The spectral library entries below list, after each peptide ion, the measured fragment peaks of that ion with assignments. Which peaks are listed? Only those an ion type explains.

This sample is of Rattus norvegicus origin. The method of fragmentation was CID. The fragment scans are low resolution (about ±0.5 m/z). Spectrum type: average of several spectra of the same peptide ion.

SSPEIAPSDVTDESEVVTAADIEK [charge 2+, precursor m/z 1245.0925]
567.30	12	b6-H2O
575.40	6	y5
585.20	9	b6
646.50	7	y6
747.30	25	y7
846.50	20	y8
847.60	8	y8 isotope
945.60	9	y9
953.30	12	y18^2
988.60	12	y19^2
1149.20	7	y22-H2O^2
1158.20	95	y22^2
1161.60	10	y11
1290.60	9	y12
1291.70	6	y12 isotope
1405.70	7	y13
1506.80	14	y14
1625.50	7	b16-H2O
1643.60	9	b16
1644.40	6	b16 isotope
1724.60	6	b17-H2O
1742.60	14	b17
1743.60	10	b17 isotope
1904.80	100	y18
1905.80	75	y18 isotope
1975.80	23	y19
1976.80	22	y19 isotope
Match probability: 99%

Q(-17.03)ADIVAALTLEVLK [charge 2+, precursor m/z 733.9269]
359.30	15	y3
488.20	31	y4
581.40	34	b6
584.30	29	y5-NH3
601.40	17	y5
634.30	15	b7-H2O
652.30	100	b7
702.40	64	y6
765.20	16	b8
815.60	42	y7
886.30	28	y8
957.60	98	y9
1056.70	21	y10
1207.50	31	b12
1320.50	29	b13
Match probability: 99%

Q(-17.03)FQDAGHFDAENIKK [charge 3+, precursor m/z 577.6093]
231.10	10	a2
259.00	7	b2
351.90	28	y6^2
387.10	20	b3
491.90	9	y13^3
502.20	27	y4 or b4
551.50	10	y9^2
615.50	58	y11^2 or b11^2
631.40	3	y5
673.10	100	y12^2
702.40	5	y6
736.80	6	y13^2
817.50	3	y7
964.50	5	y8
1012.40	3	b9-NH3
1029.30	8	b9
1030.40	4	b9 isotope
Match probability: 99%

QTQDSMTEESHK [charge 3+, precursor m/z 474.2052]
341.20	8	b3-NH3
365.80	31	y6^2
371.30	7	y3
431.40	14	y7^2
455.30	26	b4-H2O
456.30	62	b4-NH3
468.30	79	precursor-H2O^3
500.30	12	y4
532.40	100	y9^2
596.50	29	y10^2
629.20	35	y5
730.40	37	y6
731.40	10	y6 isotope
Match probability: 99%